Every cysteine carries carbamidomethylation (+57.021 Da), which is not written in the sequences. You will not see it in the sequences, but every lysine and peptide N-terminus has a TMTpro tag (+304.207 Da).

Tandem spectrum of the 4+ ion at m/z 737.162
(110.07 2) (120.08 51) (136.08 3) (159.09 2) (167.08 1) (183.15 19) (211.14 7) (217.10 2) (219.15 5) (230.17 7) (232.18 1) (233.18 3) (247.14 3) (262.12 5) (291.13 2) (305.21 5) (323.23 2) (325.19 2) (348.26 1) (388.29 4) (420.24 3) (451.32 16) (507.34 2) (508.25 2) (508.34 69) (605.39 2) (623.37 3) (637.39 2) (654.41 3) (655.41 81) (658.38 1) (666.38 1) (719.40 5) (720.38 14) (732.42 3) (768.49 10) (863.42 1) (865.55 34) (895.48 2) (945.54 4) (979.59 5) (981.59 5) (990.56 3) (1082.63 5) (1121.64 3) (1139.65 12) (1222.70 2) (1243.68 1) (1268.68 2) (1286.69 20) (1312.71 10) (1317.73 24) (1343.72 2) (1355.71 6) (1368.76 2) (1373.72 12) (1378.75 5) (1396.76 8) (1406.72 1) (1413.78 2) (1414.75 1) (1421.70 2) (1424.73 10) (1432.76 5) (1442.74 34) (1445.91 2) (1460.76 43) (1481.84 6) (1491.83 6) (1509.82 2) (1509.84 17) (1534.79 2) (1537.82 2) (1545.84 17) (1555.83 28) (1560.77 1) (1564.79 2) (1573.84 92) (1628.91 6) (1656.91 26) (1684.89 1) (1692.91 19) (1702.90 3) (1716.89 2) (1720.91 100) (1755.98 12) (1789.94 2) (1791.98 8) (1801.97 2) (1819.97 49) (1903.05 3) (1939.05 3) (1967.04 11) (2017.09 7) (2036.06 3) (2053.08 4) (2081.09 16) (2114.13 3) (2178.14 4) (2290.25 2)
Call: DKETGM[+15.9949]SSLFVFNPIFGK, high
Modifications: oxidation on M6; Molecular formula: C117[13C]21H216N24[15N]6O37S; Bonds covered: 16 of 17; From protein: ER membrane protein complex subunit 1 (Emc1, A0A8I5ZYA8); Stretches of unproven order: K2-E3
Peak labels:
1720.91	b10
1573.84	b9
655.41	y3
508.34	y2
120.08	imm(F)
1819.97	b11
1460.76	b8
865.55	y5
1442.74	b8-H2O
1555.83	b9-H2O
1656.91	b10-CH4SO
1286.69	b6
1692.91	a10
183.15	int(PI-CO)
1509.84	b9-CH4SO
1545.84	a9
2081.09	b13
451.32	y1
1139.65	b5
1755.98	b11-CH4SO
1373.72	b7
1967.04	b12
768.49	y4
1396.76	b8-CH4SO
1791.98	a11
2017.09	b13-CH4SO
211.14	int(PI)
1355.71	b7-H2O
305.21	tag ion
1082.63	b4
1432.76	a8
262.12	int(FN)
219.15	int(FV-CO)
979.59	y6
981.59	b3
2178.14	b14
2053.08	a13
1702.90	b10-H2O
247.14	int(FV)
1939.05	a12
1903.05	b12-CH4SO
2114.13	b14-CH4SO
1121.64	b5-H2O
420.24	b1
325.19	int(NPI)
1801.97	b11-H2O
508.25	int(FVFN)
1222.70	b6-CH4SO
1789.94	y13-NH3
1268.68	b6-H2O
895.48	y13-NH3 2+

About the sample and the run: The biological source of the sample is Rattus norvegicus. Sample conditions: material: hippocampus; time: young adult (8 weeks old at start); tmt mix: ethanol gavage and water gavage rats; fraction: 18. Proteins were cut into peptides with trypsin. Instrument used: Q Exactive HF.